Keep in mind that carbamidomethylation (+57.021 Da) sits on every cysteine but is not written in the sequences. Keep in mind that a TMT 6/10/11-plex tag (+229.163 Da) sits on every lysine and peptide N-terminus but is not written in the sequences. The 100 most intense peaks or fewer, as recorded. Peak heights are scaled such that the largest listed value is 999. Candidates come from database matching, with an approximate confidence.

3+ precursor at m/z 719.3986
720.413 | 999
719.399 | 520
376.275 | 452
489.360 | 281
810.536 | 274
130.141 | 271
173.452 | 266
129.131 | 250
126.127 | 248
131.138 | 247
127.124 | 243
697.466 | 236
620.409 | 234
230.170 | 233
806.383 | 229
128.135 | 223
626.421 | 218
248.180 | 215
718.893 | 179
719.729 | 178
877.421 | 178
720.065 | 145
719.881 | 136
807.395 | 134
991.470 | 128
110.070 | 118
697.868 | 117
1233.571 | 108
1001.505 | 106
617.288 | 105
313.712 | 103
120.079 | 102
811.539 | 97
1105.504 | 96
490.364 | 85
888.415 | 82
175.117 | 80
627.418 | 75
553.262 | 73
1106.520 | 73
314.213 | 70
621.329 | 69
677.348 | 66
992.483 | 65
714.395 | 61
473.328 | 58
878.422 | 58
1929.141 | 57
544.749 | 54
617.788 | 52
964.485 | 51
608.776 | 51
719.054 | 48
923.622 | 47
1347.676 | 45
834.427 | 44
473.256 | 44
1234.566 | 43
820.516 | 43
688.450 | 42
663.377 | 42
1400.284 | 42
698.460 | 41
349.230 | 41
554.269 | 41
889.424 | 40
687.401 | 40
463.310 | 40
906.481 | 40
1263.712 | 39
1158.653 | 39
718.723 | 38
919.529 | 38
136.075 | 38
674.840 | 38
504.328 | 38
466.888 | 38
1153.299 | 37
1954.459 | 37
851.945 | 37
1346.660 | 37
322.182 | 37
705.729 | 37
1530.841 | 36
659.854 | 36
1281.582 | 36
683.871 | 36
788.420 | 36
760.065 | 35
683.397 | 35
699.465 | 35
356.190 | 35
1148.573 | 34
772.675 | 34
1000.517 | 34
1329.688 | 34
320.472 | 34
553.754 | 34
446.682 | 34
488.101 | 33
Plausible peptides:
#1 DQFGEANNQIIAHLK [99%]
Modified residues: only the fixed ones
Mass error: -2.4 ppm
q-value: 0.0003
Observed mass: 2155.174 Da
Peak identities: 719.399 -> precursor^3, 376.275 -> y1, 489.360 -> y2, 810.536 -> y5, 130.141 -> reporter, 129.131 -> reporter, 126.127 -> reporter, 131.138 -> reporter, 127.124 -> reporter, 697.466 -> y4, 230.170 -> cleaved tag, 806.383 -> b5, 128.135 -> reporter, 626.421 -> y3, 719.729 -> precursor^3 M+1, 877.421 -> b6, 720.065 -> precursor^3 M+2, 991.470 -> b7, 110.070 -> immonium H, 1233.571 -> b9, 313.712 -> y3^2, 120.079 -> immonium F, 811.539 -> y5 M+1, 1105.504 -> b8, 490.364 -> y2 M+1, 627.418 -> y3 M+1, 314.213 -> y3^2 M+1, 677.348 -> b4, 878.422 -> b6 M+1, 923.622 -> y6, 834.427 -> b13^2, 473.256 -> b2, 1234.566 -> b9 M+1, 349.230 -> y4^2, 1346.660 -> b10, 356.190 -> internal NQI

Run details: The specimen is from Arabidopsis thaliana. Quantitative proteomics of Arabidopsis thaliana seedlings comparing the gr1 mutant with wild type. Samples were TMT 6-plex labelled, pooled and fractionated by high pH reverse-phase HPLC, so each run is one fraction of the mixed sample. Recorded for this sample: material: seedling. Cleaved with trypsin. MS instrument: Q Exactive | fragmentation: HCD.